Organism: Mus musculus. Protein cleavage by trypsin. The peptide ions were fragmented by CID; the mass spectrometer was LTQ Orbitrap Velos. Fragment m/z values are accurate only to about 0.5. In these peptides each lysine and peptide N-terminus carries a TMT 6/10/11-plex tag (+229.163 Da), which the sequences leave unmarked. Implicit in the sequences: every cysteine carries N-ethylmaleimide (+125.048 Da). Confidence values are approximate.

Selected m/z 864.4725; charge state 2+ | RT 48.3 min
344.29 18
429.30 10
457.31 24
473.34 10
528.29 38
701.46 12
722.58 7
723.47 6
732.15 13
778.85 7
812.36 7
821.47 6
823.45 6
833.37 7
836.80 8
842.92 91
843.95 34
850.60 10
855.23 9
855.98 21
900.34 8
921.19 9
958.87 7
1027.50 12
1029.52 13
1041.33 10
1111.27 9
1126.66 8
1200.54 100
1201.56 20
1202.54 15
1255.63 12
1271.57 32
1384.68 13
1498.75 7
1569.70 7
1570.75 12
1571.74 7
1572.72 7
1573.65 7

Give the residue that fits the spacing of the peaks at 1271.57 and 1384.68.
Delta = 113.11; match: leucine or isoleucine (L/I) (residue mass 113.08).

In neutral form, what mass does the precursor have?
That works out to 1726.930 Da: (m/z − 1.00728) × 2.

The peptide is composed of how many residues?
It has 13 residues.

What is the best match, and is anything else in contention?
NLAPSWEVEQGLR
Conf.: very high, 99%

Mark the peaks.
344.29 = b1; 429.30 = a2; 457.31 = b2; 473.34 = y4; 528.29 = b3; 701.46 = y6; 812.36 = y7-H2O; 855.23 = precursor-H2O²⁺; 1027.50 = b7; 1126.66 = b8; 1200.54 = y10; 1201.56 = y10 M+1; 1255.63 = b9; 1271.57 = y11; 1384.68 = y12

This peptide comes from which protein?
Coiled-coil domain-containing protein 107 (Ccdc107, Q9DCC3), residues 209 to 221.

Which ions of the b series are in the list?
b1, b2, b3, b7, b8 and b9.